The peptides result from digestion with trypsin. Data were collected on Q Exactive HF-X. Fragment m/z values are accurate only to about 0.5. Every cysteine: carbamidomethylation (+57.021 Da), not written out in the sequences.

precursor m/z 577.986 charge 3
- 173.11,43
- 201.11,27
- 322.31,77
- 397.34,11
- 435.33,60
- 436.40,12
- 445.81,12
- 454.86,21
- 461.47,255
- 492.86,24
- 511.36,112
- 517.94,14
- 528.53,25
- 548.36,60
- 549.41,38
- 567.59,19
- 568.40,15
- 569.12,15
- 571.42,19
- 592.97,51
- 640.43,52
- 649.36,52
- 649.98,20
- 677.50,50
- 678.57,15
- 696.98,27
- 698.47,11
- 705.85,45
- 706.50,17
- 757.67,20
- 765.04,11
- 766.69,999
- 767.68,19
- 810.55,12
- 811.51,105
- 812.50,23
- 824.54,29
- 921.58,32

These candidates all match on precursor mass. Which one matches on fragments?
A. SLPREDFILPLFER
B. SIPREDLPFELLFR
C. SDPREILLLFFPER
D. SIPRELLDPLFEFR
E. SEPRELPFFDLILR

Answer: B, SIPREDLPFELLFR. Compare the matched b and y ions: 4 for A, 17 for B, 9 for C, 6 for D and 2 for E.

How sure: confident
Fragment matches: 322.31 = y2 | 435.33 = y3 | 548.36 = y4 | 677.50 = y5 | 824.54 = y6 | 921.58 = y7 | 461.47 = y7^2 | 766.69 = y12^2 | 511.36 = y12^3 | 201.11 = b2 | 811.51 = b7 | 454.86 = b8^2 | 528.53 = b9^2 | 592.97 = b10^2 | 649.36 = b11^2 | 705.85 = b12^2 | 696.98 = b12-H2O^2 | 173.11 = a2 | 436.40 = y3 M+1 | 678.57 = y5 M+1 | 812.50 = b7 M+1